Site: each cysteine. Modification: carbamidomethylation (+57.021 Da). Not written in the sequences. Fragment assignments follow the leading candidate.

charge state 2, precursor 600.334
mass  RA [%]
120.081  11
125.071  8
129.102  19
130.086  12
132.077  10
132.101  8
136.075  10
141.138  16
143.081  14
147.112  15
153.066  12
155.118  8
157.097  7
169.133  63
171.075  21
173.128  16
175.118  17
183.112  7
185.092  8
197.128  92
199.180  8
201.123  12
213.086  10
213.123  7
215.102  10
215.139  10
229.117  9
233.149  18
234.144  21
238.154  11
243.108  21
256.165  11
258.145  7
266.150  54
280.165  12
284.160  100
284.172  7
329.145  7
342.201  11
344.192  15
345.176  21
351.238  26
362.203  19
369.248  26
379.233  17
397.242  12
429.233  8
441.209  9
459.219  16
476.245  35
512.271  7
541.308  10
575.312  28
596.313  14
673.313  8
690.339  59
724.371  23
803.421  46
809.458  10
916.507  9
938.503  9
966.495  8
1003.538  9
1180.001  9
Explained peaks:
- y1-H2O, 129.102
- y1-NH3, 130.086
- y1, 147.112
- a2, 169.133
- internal-SL-CO, 173.128
- internal-SL-H2O, 183.112
- b2, 197.128
- internal-SL, 201.123
- internal-DV, 215.102
- internal-ID, 229.117
- y2, 234.144
- internal-NQ, 243.108
- a3, 256.165
- internal-GSL, 258.145
- b3-H2O, 266.150
- b3, 284.160
- internal-DVN, 329.145
- internal-LID, 342.201
- y3-H2O, 344.192
- y3-NH3, 345.176
- y3, 362.203
- a4, 369.248
- b4-H2O, 379.233
- b4, 397.242
- internal-SLID, 429.233
- y4-NH3, 459.219
- y4, 476.245
- y5, 575.312
- y6-NH3, 673.313
- y6, 690.339
- y7, 803.421
- y8, 916.507
- y9, 1003.538
Leading candidate: [Delta:H(2)C(2)]-IGSLIDVNQSK
Probability: 90%
Also possible: nothing close
Monoisotopic mass: 1198.6558 Da
Backbone bonds with an ion: 9 of 10
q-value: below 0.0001
Neutral mass: 1198.653 Da
Stretches of unproven order: I1-G2

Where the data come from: Source organism: Homo sapiens. The digestion used trypsin. Which instrument and fragmentation? Q Exactive HF and HCD.